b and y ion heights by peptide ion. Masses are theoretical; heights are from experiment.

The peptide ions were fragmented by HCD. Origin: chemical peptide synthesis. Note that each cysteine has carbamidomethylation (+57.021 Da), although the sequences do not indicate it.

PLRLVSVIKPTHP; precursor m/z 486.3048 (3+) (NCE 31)
116.071, 100% y1; 226.119, 3% y4++; 253.130, 10% y2
290.166, 5% y5++; 290.202, 9% b5++; 333.719, 21% b6++
346.708, 3% y6++; 354.177, 15% y3; 367.245, 9% b3
383.253, 7% b7++; 451.230, 49% y4; 480.329, 5% b4
579.325, 24% y5; 579.398, 7% b5; 602.892, 5% b11++
666.430, 34% b6; 671.422, 96% b12++; 680.427, 26% y12++
692.409, 11% y6; 765.498, 64% b7; 878.582, 40% b8
1006.677, 14% b9

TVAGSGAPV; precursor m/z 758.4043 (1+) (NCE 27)
201.123, 5% b2; 215.139, 84% y2; 272.160, 5% b3
286.176, 7% y3; 329.182, 5% b4; 343.198, 2% y4
416.214, 7% b5; 430.230, 5% y5; 473.235, 19% b6
487.251, 14% y6; 544.273, 100% b7; 558.288, 19% y7
641.325, 2% b8

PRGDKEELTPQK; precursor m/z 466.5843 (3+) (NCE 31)
147.113, 65% y1; 254.161, 6% b2; 275.171, 7% y2
277.656, 20% b5++; 342.177, 70% b6++; 372.224, 100% y3
406.698, 45% b7++; 426.210, 42% b4; 463.241, 38% b8++
473.272, 54% y4; 513.764, 70% b9++; 554.305, 39% b5
562.291, 20% b10++; 586.356, 32% y5; 626.320, 30% b11++
683.347, 13% b6; 715.398, 29% y6; 812.390, 10% b7
844.441, 7% y7; 925.474, 6% b8; 1026.521, 10% b9

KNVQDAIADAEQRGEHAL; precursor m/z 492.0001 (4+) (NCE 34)
132.102, 14% y1; 203.139, 9% y2; 235.640, 5% b4++
243.145, 3% b2; 293.153, 13% b5++; 328.672, 4% b6++
340.198, 9% y3; 342.214, 12% b3; 405.714, 7% y7++
470.236, 5% y8++; 470.272, 5% b4; 505.754, 33% y9++
526.262, 2% y5; 563.268, 41% y10++; 585.299, 53% b5
598.786, 100% y11++; 655.328, 19% y12++; 656.336, 60% b6
682.363, 3% y6; 690.847, 1% y13++; 769.420, 6% b7
810.422, 4% y7; 939.464, 3% y8; 1010.501, 2% y9
1125.528, 2% y10

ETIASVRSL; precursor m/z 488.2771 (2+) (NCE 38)
132.102, 1% y1; 219.134, 2% y2; 231.098, 9% b2
373.232, 1% y7++; 375.235, 7% y3; 474.303, 13% y4
561.336, 60% y5; 632.373, 100% y6; 745.457, 29% y7
846.504, 4% y8

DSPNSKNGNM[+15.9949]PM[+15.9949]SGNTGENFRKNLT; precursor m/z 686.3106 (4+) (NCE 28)
120.066, 2% y1; 203.066, 13% b2; 233.150, 1% y2
446.754, 2% y7++; 457.702, 4% b9++; 501.194, 2% b5
531.219, 10% b10++; 561.270, 66% y15+++; 610.282, 8% y16+++
647.331, 5% y11++; 675.842, 9% y12++; 719.358, 29% y13++
743.332, 1% b7; 748.016, 3% y20+++; 777.027, 10% y21+++
792.875, 9% y14++; 815.041, 17% y22+++; 841.402, 100% y15++
847.392, 29% y23+++; 914.396, 6% b9; 914.919, 3% y16++
1057.473, 2% y19++; 1061.432, 4% b10; 1078.564, 2% y9

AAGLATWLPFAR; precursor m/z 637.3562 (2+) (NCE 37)
143.081, 25% b2; 175.119, 18% y1; 200.103, 65% b3
246.156, 3% y2; 313.187, 17% b4; 384.224, 3% b5
393.224, 4% y3; 490.277, 88% y4; 603.361, 48% y5
789.441, 62% y6; 890.488, 85% y7; 961.525, 100% y8
1074.609, 5% y9; 1131.631, 15% y10

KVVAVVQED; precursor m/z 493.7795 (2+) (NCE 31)
134.045, 45% y1; 228.171, 5% b2; 263.087, 24% y2
298.710, 10% b6++; 327.239, 22% b3; 362.739, 3% b7++
391.146, 15% y3; 398.276, 15% b4; 490.214, 13% y4
497.345, 100% b5; 596.413, 58% b6; 724.472, 32% b7
853.514, 6% b8

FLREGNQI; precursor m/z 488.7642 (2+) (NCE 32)
132.102, 31% y1; 260.160, 3% y2; 261.160, 9% b2
358.688, 3% y6++; 359.188, 20% b6++; 417.261, 12% b3
423.217, 9% b7++; 546.303, 5% b4; 603.325, 21% b5
716.369, 29% y6; 717.368, 100% b6; 845.426, 43% b7

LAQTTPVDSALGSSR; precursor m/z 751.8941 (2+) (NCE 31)
175.119, 2% y1; 185.128, 6% b2; 313.187, 10% b3
406.204, 5% y4; 414.235, 3% b4; 494.757, 5% y10++
515.282, 2% b5; 519.289, 2% y5; 545.280, 3% y11++
590.326, 2% y6; 677.358, 14% y7; 695.352, 2% y14++
792.385, 8% y8; 891.453, 3% y9; 988.506, 100% y10
1089.553, 17% y11; 1190.601, 17% y12